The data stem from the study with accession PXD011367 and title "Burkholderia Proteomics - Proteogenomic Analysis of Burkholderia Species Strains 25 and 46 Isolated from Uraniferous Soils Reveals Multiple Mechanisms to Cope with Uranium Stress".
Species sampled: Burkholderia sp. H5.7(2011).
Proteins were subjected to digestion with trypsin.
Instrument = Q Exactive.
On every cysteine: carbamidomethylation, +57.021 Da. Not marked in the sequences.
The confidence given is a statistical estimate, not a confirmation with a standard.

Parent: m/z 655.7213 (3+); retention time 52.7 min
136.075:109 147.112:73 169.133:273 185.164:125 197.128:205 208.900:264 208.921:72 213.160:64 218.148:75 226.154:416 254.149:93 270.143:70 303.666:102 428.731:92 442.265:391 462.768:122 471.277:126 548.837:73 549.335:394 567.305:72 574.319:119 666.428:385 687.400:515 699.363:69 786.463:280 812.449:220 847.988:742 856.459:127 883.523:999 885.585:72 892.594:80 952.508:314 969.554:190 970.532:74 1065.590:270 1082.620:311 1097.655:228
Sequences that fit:
  [+43.0058]-KVSNIRDLLPVLEQVAK (confidence 45%)
  K[+43.0058]VSNIRDLLPVLEQVAK (confidence 45%)
Same sequence; the site is what is uncertain.
Assignments for the leading candidate: y1 147.112, internal-PV-CO 169.133, internal-VL-CO 185.164, internal-PV 197.128, internal-VL 213.160, y2 218.148, b2-NH3 254.149, b7++ 428.731, y8++ 442.265, y5 574.319, y6 687.400, y7 786.463, y15++ 847.988, b7 856.459, y8 883.523, b8-NH3 952.508, b8 969.554, b9-NH3 1065.590, b9 1082.620